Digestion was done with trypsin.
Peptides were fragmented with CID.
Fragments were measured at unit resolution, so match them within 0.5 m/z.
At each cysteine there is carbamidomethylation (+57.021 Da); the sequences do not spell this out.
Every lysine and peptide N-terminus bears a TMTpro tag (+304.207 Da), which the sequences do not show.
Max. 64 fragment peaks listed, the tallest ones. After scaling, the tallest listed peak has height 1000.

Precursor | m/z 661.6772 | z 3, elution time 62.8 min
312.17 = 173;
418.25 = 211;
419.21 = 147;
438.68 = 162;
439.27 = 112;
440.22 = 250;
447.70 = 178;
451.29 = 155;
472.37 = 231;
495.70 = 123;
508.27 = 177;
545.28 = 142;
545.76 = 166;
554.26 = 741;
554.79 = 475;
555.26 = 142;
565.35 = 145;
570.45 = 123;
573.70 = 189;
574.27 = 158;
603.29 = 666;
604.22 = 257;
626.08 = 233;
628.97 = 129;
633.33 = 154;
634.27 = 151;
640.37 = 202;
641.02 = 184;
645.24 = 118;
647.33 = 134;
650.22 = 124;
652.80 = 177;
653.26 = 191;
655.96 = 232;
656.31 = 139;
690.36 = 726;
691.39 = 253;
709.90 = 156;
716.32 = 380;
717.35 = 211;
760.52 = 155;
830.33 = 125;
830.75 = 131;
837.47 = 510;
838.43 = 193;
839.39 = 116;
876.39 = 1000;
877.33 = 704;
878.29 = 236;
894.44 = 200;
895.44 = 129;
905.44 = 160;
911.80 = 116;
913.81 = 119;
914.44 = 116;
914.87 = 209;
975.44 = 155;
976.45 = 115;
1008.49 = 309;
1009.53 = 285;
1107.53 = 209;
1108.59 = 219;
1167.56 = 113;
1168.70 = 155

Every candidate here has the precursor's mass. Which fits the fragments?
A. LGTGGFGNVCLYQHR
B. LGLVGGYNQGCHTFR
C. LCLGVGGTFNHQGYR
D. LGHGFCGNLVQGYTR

Choice A (LGTGGFGNVCLYQHR). Looking at matched b and y ions, we get 18 for A, 2 for B, 3 for C and 8 for D.

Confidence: confident, 99%
Peaks accounted for: 312.17: y2 +HR; 440.22: y3 +Q; 603.29: y4 +Y; 716.32: y5 +L; 876.39: y6 +C; 975.44: y7 +V; 573.70: y9++ +GN; 647.33: y10++ +F; 418.25: b1 +L; 633.33: b4 +GTG; 690.36: b5 +G; 837.47: b6 +F; 894.44: b7 +G; 447.70: b7++; 1008.49: b8 +N; 1107.53: b9 +V; 554.26: b9++; 905.44: b14++; 438.68: y6++ or b7-H2O++; 545.28: y8++ or b9-H2O++; 655.96: precursor-H2O+++; 604.22: y4 13C; 691.39: b5 13C; 717.35: y5 13C; 838.43: b6 13C; 877.33: y6 13C; 895.44: b7 13C; 976.45: y7 13C